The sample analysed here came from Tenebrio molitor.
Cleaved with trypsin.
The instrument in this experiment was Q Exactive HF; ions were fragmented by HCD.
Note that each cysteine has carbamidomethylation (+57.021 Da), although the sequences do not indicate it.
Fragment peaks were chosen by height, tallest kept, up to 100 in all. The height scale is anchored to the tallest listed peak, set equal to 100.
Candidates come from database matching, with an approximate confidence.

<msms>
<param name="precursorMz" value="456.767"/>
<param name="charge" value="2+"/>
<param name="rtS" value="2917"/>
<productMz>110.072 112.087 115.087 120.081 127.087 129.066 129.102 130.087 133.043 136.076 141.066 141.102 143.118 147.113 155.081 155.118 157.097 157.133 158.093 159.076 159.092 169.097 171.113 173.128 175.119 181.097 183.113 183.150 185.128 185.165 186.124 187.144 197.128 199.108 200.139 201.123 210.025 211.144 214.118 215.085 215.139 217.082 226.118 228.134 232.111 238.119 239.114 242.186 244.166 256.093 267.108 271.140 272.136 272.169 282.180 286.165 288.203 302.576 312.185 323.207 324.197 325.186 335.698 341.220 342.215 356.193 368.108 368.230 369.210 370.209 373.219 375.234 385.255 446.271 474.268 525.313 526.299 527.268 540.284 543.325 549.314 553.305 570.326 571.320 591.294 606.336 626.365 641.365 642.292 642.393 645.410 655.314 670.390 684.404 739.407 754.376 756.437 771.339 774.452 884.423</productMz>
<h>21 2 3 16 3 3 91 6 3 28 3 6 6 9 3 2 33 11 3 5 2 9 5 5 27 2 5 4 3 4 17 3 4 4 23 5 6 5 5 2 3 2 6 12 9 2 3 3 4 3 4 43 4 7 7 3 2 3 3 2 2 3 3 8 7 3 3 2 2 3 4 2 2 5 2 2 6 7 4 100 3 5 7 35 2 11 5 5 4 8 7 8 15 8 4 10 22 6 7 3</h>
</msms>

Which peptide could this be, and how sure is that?
GVNVPALSR
Match confidence: 99%

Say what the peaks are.
175.119 is y1; 375.234 is y3; 446.271 is y4; 543.325 is y5; 272.169 is y5^2; 642.393 is y6; 756.437 is y7; 157.097 is b2; 271.140 is b3; 370.209 is b4; 158.093 is y1-17; 525.313 is y5-18; 526.299 is y5-17; 739.407 is y7-17; 129.102 is a2; 342.215 is a4; 141.102 is PA-28 internal; 157.133 is AL-28 internal; 169.097 is PA internal; 173.128 is LS-28 internal; 183.113 is LS-18 internal; 185.128 is AL internal; 186.124 is VN-28 internal; 197.128 is VP internal; 201.123 is LS internal; 214.118 is VN internal; 282.180 is PAL internal; 369.210 is PALS internal; 112.087 is Imm-R-17
Looks chimeric with: IGVTDLEDTNHR (3+, m/z 457.23): 171.113 is b2; 527.268 is y4; 642.292 is y5; 771.339 is y6; 884.423 is y7